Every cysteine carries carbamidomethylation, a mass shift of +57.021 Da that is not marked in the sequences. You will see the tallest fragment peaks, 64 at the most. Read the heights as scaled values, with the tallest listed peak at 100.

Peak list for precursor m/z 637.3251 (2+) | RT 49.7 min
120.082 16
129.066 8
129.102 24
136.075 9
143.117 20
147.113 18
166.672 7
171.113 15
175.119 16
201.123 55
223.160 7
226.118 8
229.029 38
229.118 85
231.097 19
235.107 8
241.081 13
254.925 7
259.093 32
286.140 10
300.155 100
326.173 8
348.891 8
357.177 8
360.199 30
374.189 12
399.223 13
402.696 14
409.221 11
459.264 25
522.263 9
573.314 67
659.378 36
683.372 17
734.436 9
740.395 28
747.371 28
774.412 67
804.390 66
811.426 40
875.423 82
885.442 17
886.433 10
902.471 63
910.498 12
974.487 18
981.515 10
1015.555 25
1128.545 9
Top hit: DLAVAGPEM[Oxidation]QVK - 70%; else DLAVAGP[Oxidation]EMQVK - 5%
Measured neutral mass: 1272.636 Da
Assignments for the first candidate: 129.102 y1-H2O, 147.113 y1, 201.123 a2, 226.118 int(AGP), 229.118 b2, 300.155 b3, 374.189 y6^2, 399.223 b4, 402.696 y7^2, 683.372 y6-CH4SO, 740.395 y7-CH4SO, 747.371 y6, 804.390 y7, 811.426 y8-CH4SO, 875.423 y8, 910.498 y9-CH4SO, 974.487 y9

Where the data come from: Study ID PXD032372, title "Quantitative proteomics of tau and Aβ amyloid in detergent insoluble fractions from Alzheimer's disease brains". Sample: Homo sapiens. Recorded for this sample: material: frontal cortex; clinical group: Alzheimer's disease. The digest was prepared with trypsin. The spectra come from Orbitrap Eclipse, and fragmentation was by HCD.